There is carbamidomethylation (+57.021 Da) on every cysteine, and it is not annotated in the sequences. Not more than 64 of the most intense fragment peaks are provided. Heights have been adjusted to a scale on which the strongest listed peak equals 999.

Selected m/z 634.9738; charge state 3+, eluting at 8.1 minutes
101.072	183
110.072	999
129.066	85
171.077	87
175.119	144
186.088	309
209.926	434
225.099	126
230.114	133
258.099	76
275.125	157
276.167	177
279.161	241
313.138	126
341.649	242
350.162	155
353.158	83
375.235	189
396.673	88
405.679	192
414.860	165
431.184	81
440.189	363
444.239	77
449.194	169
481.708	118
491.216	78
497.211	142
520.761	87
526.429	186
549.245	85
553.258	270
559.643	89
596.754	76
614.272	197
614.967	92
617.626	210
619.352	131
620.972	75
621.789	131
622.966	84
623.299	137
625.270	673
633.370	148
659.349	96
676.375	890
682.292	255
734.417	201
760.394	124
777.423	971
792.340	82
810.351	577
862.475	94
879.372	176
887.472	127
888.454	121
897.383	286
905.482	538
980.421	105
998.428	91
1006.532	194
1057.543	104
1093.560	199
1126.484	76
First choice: HSQSGQGQSTQTGSR[+0.9840]VTR - 0.99
PTMs: citrullination on R15; Theoretical neutral mass: 1901.8940 Da; Intensity explained: 72%; Protein's organism: Homo sapiens; Observed mass: 1901.900 Da
Marked peaks:
mz,ion
110.07,imm. H
777.42,y(7)
676.38,y(6)
625.27,b(6)
810.35,b(8)
905.48,y(8)
440.19,b(4)
186.09,internal-GQ
897.38,b(9)
682.29,b(7)
341.65,b(7)++
1093.56,y(10)
614.27,b(12)++
1006.53,y(9)
405.68,b(8)++
375.24,y(3)
101.07,imm. Q
276.17,y(2)
879.37,b(9)-H2O
449.19,b(9)++
175.12,y(1)
497.21,b(5)
230.11,internal-TQ
619.35,y(5)
887.47,y(8)-H2O
313.14,b(6)++
225.10,b(2)
760.39,y(7)-NH3
888.45,y(8)-NH3
980.42,b(10)-H2O
659.35,y(6)-NH3
998.43,b(10)
396.67,b(8)-H2O++
353.16,b(3)
792.34,b(8)-H2O
444.24,y(8)-H2O++
1126.48,b(11)

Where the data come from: The sample is from Homo sapiens. Digestion enzyme: trypsin. Fragment ions were generated by HCD.